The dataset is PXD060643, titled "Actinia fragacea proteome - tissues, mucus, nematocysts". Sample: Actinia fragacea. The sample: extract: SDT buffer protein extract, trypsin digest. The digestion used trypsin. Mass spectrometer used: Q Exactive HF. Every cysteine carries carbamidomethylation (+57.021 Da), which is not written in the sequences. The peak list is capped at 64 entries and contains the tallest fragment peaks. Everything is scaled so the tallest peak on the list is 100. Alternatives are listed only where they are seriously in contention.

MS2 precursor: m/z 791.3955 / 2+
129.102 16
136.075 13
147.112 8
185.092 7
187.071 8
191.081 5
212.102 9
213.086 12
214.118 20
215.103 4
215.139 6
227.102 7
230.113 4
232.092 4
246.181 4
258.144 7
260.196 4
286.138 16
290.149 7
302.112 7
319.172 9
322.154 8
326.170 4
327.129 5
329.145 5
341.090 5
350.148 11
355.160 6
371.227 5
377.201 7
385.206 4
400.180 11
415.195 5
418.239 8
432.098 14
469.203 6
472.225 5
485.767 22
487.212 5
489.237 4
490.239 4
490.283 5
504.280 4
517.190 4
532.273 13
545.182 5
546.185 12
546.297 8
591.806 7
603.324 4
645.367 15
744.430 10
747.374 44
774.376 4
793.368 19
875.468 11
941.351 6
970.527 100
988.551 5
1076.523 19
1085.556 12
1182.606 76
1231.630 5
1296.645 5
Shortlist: {"ADVNPDPEVVQVGSR": 0.99}
Mods: none
Monoisotopic mass: 1580.7794 Da
Matched intensity: 54%
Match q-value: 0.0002
Specificity: one end was not made by the enzyme
Residues the ladder does not order: A1-D2, P7-E8, G13-R15
Annotated peaks: {"185.092": "int PD-CO", "187.071": "b(2)", "212.102": "int NP", "213.086": "int PD", "214.118": "int VN", "215.103": "int DV", "227.102": "int PE", "258.144": "a(3)", "286.138": "b(3)", "319.172": "y(3)", "326.170": "int PEV", "327.129": "int NPD", "329.145": "int DVN", "400.180": "b(4)", "418.239": "y(4)", "485.767": "y(9)²⁺", "546.297": "y(5)", "591.806": "y(11)²⁺", "645.367": "y(6)", "744.430": "y(7)", "970.527": "y(9)", "1085.556": "y(10)", "1182.606": "y(11)", "1296.645": "y(12)"}